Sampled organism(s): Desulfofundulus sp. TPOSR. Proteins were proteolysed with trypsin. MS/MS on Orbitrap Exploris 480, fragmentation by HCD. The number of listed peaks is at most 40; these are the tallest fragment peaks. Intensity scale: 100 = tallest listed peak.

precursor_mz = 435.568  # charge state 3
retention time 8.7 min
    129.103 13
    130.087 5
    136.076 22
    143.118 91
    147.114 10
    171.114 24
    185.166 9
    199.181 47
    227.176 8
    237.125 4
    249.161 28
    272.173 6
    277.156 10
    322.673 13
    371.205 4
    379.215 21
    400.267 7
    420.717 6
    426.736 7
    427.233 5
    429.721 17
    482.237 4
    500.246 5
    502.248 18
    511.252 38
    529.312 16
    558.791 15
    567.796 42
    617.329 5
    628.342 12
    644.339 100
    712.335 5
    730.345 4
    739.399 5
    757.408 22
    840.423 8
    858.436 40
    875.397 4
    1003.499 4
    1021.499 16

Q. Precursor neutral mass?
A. 1303.682 Da, found by subtracting 1.00728 from the m/z and multiplying the difference by 3.

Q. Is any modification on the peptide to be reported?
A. No, nothing to report.

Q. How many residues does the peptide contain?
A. Residue count: 11.

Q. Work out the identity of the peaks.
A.
129.103 → y1-H2O
130.087 → y1-NH3
136.076 → imm. Y
143.118 → a2
147.114 → y1
171.114 → b2
249.161 → internal IY-CO
277.156 → internal IY
371.205 → y3
420.717 → y7-H2O(2+)
429.721 → y7(2+)
482.237 → y4-H2O
500.246 → y4
502.248 → y8-H2O(2+)
511.252 → y8(2+)
558.791 → y9-H2O(2+)
567.796 → y9(2+)
617.329 → y10(2+)
628.342 → y5
840.423 → y7-H2O
858.436 → y7
1021.499 → y8

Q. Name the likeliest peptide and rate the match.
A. AVIYTEKESHK
Assignment confidence: 0.99

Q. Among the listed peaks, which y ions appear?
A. y1, y3, y4, y5, y7, y8, y9 and y10.

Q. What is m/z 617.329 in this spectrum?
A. m/z 617.329 corresponds to y10(2+), i.e. the last 10 residues (VIYTEKESHK), charge 2+.

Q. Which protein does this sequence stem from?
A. GTPase Era (era, A0A1M6A856, Desulfofundulus thermosubterraneus), residues 232 to 242.